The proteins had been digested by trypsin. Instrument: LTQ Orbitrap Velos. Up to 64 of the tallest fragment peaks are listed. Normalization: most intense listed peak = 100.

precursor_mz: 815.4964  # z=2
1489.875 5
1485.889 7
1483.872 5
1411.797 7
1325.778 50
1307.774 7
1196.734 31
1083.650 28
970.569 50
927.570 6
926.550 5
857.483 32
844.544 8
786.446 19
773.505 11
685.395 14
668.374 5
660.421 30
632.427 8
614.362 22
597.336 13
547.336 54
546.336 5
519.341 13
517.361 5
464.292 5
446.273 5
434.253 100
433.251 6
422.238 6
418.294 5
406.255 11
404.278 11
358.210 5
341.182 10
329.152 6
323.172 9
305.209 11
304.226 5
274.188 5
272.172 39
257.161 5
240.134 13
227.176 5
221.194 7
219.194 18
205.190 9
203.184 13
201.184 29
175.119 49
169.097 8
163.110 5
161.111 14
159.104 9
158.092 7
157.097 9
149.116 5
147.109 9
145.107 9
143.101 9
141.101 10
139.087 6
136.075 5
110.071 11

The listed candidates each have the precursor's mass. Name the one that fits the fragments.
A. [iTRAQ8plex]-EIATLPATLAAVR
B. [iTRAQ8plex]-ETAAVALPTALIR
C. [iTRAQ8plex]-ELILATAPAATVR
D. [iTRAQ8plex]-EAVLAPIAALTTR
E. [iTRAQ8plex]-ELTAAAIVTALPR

Option C, [iTRAQ8plex]-ELILATAPAATVR. In terms of matched b and y ions, the counts are 6 for A, 3 for B, 15 for C, 3 for D and 6 for E.

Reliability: 99%
Interpreted peaks: 434.253 is b1, 547.336 is b2, 970.569 is y10, 175.119 is y1, 857.483 is y9, 1196.734 is y12, 660.421 is b3, 1083.650 is y11, 614.362 is y6, 786.446 is y8, 685.395 is y7, 519.341 is a2, 597.336 is y6-NH3, 240.134 is internal-APA, 773.505 is b4, 406.255 is a1, 141.101 is internal-AP-CO, 341.182 is internal-ATAP, 632.427 is a3, 169.097 is internal-AP, 844.544 is b5, 158.092 is y1-NH3, 927.570 is b6-H2O, 668.374 is y7-NH3, 257.161 is y2-NH3, 446.273 is y4, 358.210 is y3-NH3, 274.188 is y2, 227.176 is internal-LI